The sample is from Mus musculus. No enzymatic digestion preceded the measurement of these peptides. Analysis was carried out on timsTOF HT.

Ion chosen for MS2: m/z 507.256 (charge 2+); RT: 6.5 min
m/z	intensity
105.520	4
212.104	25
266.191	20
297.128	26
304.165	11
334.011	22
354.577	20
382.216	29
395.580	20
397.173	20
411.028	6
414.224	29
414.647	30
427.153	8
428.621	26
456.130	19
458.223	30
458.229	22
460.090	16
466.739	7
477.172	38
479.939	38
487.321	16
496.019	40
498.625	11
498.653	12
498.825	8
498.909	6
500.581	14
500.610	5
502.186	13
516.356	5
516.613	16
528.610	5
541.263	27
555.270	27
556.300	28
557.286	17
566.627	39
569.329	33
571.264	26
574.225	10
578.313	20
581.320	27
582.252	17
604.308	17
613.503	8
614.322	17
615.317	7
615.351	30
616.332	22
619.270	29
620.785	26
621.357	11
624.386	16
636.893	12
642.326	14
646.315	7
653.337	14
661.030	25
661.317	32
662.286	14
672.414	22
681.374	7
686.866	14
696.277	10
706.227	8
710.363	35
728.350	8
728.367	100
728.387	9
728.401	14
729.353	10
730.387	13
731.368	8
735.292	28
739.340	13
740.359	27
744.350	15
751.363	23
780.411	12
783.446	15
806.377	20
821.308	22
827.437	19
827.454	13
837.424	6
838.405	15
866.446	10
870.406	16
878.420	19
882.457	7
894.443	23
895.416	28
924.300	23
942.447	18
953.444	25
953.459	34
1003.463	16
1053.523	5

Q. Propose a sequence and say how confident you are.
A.
#1 ADVNRPPGST: 99%

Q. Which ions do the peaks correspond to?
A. 414.224 = y8++ | 458.223 = y5 | 614.322 = y6 | 653.337 = b6 | 710.363 = y7-H2O | 728.367 = y7 | 827.437 = y8 | 866.446 = a9 | 894.443 = b9

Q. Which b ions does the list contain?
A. b6 and b9.

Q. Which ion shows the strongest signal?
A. m/z 728.367 is y7: the last 7 residues (NRPPGST), charge 1+.

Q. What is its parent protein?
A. Sarcosine dehydrogenase, mitochondrial (Sardh, Q99LB7), residues 597 to 606.